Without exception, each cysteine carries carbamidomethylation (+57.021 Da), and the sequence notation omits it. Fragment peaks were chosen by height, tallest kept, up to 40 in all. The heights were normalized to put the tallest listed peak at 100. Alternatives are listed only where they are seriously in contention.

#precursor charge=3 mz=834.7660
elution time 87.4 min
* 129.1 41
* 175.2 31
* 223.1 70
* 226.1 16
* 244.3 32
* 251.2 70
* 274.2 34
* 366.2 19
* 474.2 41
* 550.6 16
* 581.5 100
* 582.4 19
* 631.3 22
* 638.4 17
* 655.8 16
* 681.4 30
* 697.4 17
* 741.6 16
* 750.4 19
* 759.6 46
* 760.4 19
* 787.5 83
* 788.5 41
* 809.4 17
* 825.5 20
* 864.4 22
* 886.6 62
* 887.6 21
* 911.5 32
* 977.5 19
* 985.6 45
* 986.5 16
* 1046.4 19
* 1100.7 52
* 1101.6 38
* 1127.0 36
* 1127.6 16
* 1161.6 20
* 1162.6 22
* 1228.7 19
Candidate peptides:
1. HLDDVTHEVDIKDVVGVIDEVR | firm
Modified residues: none
Error: -0.0 ppm
Explained intensity: 76%
Protein match: Alcohol dehydrogenase (MSMEG_2079, A0QU52)
Taxon: Mycolicibacterium smegmatis
Stretches of unproven order: H1-L2, D4-T6, H7-E8, G16-V17, I18-E20
Fragment annotation: 175.2: y(1); 274.2: y(2); 631.3: y(5); 787.5: y(7); 886.6: y(8); 985.6: y(9); 1100.7: y(10); 1228.7: y(11); 911.5: y(16)^2+; 1127.0: y(20)^2+; 251.2: b(2); 366.2: b(3); 681.4: b(6); 474.2: b(8)^2+; 1046.4: b(9); 1161.6: b(10); 581.5: b(10)^2+; 759.6: b(13)^2+; 809.4: b(14)^2+; 750.4: b(13)-18^2+; 223.1: a(2); 788.5: y(7) isotope; 887.6: y(8) isotope; 986.5: y(9) isotope; 1101.6: y(10) isotope

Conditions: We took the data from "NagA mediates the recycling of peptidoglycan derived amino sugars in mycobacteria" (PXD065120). Sample species: Mycolicibacterium smegmatis. Proteolytic enzyme: trypsin. Spectra from Orbitrap Fusion. MS2 resolution: low (0.5 m/z tolerance).